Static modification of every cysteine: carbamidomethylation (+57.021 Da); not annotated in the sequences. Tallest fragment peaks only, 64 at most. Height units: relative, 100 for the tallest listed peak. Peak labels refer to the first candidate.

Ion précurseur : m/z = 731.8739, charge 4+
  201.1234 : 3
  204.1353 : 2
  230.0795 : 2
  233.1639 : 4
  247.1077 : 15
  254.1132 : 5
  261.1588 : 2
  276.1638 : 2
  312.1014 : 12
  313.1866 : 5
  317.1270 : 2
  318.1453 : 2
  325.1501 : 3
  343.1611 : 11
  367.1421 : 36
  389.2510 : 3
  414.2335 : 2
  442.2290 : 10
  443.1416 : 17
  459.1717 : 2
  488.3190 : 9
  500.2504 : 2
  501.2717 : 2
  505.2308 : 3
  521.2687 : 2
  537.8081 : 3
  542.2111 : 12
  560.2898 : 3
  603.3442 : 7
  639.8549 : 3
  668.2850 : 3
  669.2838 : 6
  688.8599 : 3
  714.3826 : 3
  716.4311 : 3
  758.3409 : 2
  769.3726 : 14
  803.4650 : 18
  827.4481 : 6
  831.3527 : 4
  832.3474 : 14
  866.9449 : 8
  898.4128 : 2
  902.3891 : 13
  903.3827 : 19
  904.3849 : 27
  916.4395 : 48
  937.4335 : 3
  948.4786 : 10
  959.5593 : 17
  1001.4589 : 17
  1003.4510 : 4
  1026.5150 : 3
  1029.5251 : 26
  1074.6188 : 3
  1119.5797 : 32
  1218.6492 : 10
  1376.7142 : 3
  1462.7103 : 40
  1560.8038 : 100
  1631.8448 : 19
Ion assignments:
389.2510,y4
488.3190,y5
603.3442,y6
716.4311,y7
803.4650,y8
959.5593,y10
1119.5797,y11
560.2898,y11^2
1218.6492,y12
1376.7142,y14
688.8599,y14^2
1560.8038,y16
1631.8448,y17
866.9449,y18^2
948.4786,y19^2
769.3726,b7
916.4395,b8
1029.5251,b9
1003.4510,b19-NH3^2
201.1234,SL internal
233.1639,FI-CO internal
261.1588,FI internal
317.1270,VCG internal
343.1611,APSS internal
442.2290,PSSAV internal
505.2308,DIEF internal
Leading candidate: GPEKDIEFIYTAPSSAVCGVSLDVGGKK
Conf.: 99%
Elemental formula: C129H206N32O43S
Share of listed intensity explained: 56%
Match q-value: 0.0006
Order not fixed by the main ion series: G1-E7, P13-S14, S15-A16, G19-V20, G25-K28

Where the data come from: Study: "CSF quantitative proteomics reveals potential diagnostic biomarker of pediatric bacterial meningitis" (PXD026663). Biological source: Homo sapiens. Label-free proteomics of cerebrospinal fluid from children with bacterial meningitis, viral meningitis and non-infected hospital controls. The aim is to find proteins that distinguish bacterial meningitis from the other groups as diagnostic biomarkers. Recorded for this sample: material: cerebrospinal fluid. The protein sample was treated with trypsin for digestion. Instrument = Q Exactive. Processing: isotope clusters collapsed and converted to charge 1; other peaks left as measured.